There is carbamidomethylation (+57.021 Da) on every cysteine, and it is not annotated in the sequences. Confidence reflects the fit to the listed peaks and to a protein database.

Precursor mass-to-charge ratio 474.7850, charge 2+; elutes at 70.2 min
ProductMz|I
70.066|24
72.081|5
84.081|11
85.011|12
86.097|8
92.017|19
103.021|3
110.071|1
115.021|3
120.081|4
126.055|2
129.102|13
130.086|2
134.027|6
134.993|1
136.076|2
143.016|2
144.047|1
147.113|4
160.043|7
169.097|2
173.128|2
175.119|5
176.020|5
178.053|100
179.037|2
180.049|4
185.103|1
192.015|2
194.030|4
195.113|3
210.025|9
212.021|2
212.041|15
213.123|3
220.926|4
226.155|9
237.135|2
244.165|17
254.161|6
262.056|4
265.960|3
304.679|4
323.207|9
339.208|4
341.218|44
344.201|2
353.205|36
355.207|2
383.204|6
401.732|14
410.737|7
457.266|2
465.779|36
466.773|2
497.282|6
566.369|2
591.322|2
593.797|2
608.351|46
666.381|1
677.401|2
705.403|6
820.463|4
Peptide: PREPKPPK, 0.95
Mods: none; Mass error: +0.2 ppm; Matched intensity: 53%; Backbone bonds with an ion: 5 of 7; Peptide ends: one end was not made by the enzyme; Order not shown by the fragments: P1-R2, P4-K5
Marked peaks: {"147.113": "y1 +K", "244.165": "y2 +P", "341.218": "y3 +P", "566.369": "y5 +PK", "254.161": "b2 +PR", "383.204": "b3 +E", "608.351": "b5 +PK", "304.679": "b5^2+", "705.403": "b6 +P", "353.205": "b6^2+", "401.732": "b7^2+ +P", "129.102": "y1-H2O", "130.086": "y1-NH3", "226.155": "y2-H2O", "323.207": "y3-H2O", "677.401": "y6-H2O", "237.135": "b2-NH3", "591.322": "b5-NH3", "344.201": "b6-H2O^2+", "355.207": "a3", "465.779": "p-H2O^2+", "195.113": "int PP", "70.066": "immonium P", "84.081": "immonium K-NH3"}

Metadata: Protein cleavage by trypsin. Instrument | Q Exactive.